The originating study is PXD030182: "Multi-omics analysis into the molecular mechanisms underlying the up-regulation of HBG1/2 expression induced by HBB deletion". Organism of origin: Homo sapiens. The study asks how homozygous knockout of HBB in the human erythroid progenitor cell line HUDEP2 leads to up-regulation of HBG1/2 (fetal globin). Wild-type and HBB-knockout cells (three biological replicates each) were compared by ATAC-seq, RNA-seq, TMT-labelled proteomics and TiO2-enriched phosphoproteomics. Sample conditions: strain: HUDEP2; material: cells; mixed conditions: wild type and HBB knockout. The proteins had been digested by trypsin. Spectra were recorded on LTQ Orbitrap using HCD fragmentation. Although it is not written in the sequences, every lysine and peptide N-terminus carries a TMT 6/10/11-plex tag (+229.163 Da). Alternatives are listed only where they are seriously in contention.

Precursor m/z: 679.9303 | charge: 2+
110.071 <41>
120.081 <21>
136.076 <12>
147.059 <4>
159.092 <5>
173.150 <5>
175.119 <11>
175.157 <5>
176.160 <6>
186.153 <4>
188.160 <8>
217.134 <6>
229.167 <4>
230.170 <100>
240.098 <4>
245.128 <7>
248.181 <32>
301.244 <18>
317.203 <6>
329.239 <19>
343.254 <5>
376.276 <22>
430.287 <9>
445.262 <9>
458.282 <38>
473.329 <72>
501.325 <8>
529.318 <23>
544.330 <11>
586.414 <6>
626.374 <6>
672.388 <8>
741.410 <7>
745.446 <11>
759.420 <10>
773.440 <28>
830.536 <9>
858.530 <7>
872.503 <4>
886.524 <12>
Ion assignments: 120.08 = immonium F; 217.13 = internal PF-CO; 230.17 = tag ion; 245.13 = internal PF; 301.24 = a1+; 329.24 = b1+; 376.28 = y1+; 430.29 = a2+; 458.28 = b2+; 473.33 = y2+; 501.33 = a3+; 529.32 = b3+; 586.41 = y3+; 626.37 = b4+; 745.45 = a5+; 773.44 = b5+; 830.54 = y5+; 858.53 = a6+; 886.52 = b6+
Suggested sequence: VEAPFIPK
Reliability: 0.99
Alternatives: none close
Modified residues: only the fixed ones; Elemental formula: C60[13C]8H109N11[15N]2O15; Calculated monoisotopic mass: 1357.8375 Da; Intensity explained: 68%; Bonds covered: 7 of 7